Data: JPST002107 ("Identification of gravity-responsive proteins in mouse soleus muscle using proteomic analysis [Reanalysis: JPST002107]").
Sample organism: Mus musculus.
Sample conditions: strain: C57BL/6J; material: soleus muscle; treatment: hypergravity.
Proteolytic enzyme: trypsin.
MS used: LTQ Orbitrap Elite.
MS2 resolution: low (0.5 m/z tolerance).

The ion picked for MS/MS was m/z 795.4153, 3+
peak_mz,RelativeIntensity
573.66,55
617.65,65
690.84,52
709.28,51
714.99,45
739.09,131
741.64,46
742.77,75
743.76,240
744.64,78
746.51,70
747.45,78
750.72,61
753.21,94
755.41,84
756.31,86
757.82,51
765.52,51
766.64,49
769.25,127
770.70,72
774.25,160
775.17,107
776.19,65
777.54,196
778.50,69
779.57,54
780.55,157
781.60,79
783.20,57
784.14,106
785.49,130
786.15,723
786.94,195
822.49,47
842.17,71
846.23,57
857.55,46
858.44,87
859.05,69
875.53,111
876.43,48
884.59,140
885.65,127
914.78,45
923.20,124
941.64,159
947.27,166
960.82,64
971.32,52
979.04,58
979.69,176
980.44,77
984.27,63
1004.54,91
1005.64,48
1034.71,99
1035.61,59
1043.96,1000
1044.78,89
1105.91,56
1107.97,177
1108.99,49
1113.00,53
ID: [Carbamidomethyl]-IKELQARIEELEEEIEAER (unlikely, 35%); else [Carbamidomethyl]-LKELQARIEELEEELEAER (unlikely, 35%); else IK[Carbamidomethyl]ELQARIEELEEEIEAER (unlikely, 20%); else another sequence or form (unlikely, 10%)
Fragment assignments, taking the likeliest candidate:
| m/z | ion |
|---|---|
| 755.41 | b12^2 |
| 858.44 | y14^2 or y7-NH3 |
| 875.53 | y7 or b14-H2O^2 |
| 884.59 | b14^2 |
| 979.04 | y16^2 |
| 1004.54 | y8 |
| 1043.96 | y17^2 |
| 1107.97 | y18^2 |